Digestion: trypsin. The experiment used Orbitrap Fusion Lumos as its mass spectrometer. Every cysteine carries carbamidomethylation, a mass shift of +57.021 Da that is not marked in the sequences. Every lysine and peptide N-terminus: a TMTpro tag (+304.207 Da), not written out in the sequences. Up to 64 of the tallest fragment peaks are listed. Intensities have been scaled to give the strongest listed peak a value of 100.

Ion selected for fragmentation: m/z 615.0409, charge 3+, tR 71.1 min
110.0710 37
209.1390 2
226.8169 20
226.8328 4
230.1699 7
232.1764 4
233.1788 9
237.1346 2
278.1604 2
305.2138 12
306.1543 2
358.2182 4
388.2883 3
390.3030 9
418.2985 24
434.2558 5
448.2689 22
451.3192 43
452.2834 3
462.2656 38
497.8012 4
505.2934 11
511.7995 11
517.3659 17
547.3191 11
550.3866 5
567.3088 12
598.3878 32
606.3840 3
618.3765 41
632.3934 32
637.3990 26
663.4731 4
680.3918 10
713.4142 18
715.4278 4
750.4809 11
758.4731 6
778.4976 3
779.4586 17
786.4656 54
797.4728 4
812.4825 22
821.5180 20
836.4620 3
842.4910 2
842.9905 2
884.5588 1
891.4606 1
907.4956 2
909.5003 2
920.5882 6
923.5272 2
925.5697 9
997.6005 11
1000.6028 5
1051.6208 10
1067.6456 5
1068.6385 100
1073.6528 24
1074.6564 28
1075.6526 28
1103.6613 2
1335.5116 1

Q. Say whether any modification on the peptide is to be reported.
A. No, none to report.

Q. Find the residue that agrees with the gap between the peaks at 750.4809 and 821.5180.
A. Here the gap is 71.0371, a match for alanine (A) with its residue mass of 71.0371.

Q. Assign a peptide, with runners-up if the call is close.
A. EALPAHVAIWK [almost certain]

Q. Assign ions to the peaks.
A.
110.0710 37 immonium H
209.1390 2 ?
226.8169 20 ?
226.8328 4 ?
230.1699 7 ?
232.1764 4 ?
233.1788 9 ?
237.1346 2 ?
278.1604 2 ?
305.2138 12 whole tag
306.1543 2 int. PAH
358.2182 4 ?
388.2883 3 ?
390.3030 9 ?
418.2985 24 ?
434.2558 5 b1+
448.2689 22 ?
451.3192 43 y1+
452.2834 3 y5-NH3++
462.2656 38 b6++
497.8012 4 ?
505.2934 11 b2+
511.7995 11 b7++
517.3659 17 ?
547.3191 11 b8++
550.3866 5 ?
567.3088 12 ?
598.3878 32 ?
606.3840 3 ?
618.3765 41 b3+
632.3934 32 ?
637.3990 26 y2+
663.4731 4 ?
680.3918 10 ?
713.4142 18 ?
715.4278 4 b4+
750.4809 11 y3+
758.4731 6 a5+
778.4976 3 ?
779.4586 17 ?
786.4656 54 b5+
797.4728 4 ?
812.4825 22 ?
821.5180 20 y4+
836.4620 3 ?
842.4910 2 ?
842.9905 2 ?
884.5588 1 ?
891.4606 1 ?
907.4956 2 ?
909.5003 2 ?
920.5882 6 y5+
923.5272 2 b6+
925.5697 9 ?
997.6005 11 ?
1000.6028 5 ?
1051.6208 10 ?
1067.6456 5 ?
1068.6385 100 ?
1073.6528 24 ?
1074.6564 28 ?
1075.6526 28 ?
1103.6613 2 ?
1335.5116 1 ?

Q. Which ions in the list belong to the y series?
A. y1, y2, y3, y4 and y5.

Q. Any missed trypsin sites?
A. It has none.

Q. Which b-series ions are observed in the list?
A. b1, b2, b3, b4, b5, b6, b7 and b8.